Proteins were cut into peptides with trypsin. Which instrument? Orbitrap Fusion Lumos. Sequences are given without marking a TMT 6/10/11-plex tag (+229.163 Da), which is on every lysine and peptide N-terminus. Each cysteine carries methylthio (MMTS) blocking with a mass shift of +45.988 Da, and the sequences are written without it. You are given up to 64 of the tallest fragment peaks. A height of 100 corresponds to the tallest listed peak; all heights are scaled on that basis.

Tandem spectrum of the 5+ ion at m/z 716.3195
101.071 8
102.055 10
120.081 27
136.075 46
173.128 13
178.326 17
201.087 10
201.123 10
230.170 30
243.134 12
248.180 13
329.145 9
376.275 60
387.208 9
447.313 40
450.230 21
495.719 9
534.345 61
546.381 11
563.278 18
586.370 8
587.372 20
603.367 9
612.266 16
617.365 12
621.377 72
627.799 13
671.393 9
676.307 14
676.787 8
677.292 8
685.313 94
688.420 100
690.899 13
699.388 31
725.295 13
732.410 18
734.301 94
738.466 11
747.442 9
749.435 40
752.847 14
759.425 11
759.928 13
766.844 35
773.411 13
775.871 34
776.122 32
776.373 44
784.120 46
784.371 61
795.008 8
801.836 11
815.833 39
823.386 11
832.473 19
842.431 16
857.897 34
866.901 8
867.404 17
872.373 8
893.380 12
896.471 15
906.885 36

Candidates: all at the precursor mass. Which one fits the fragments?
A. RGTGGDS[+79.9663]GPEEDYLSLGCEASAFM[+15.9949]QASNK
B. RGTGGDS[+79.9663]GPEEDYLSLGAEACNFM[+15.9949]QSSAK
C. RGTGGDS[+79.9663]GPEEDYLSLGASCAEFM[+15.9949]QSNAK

Candidate B: RGTGGDS[+79.9663]GPEEDYLSLGAEACNFM[+15.9949]QSSAK. b and y ions matched to peaks: 8 for A, 13 for B and 9 for C.

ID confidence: 99%
Ion assignments:
685.313 → b12-H3PO4++
734.301 → b12++
621.377 → y4
534.345 → y3
376.275 → y1
136.075 → Imm-Y
749.435 → y5
447.313 → y2
815.833 → b13++
906.885 → b15-H2O++
766.844 → b13-H3PO4++
230.170 → whole tag
120.081 → Imm-F
450.230 → b8-H3PO4++
832.473 → y6-CH4SO
563.278 → b10-H3PO4++
732.410 → y5-NH3
612.266 → b10++
842.431 → b7-H3PO4
896.471 → y6
627.799 → b11-H3PO4++
725.295 → b12-H2O++
773.411 → b6
173.128 → internal LS-CO
823.386 → b14-H3PO4++
102.055 → Imm-E
201.087 → internal AE
201.123 → internal LS
387.208 → b6++
329.145 → internal GAEA
603.367 → y4-H2O
677.292 → b11++ 13C
676.787 → b11++
872.373 → b14++
101.071 → Imm-Q
866.901 → b15-H3PO4++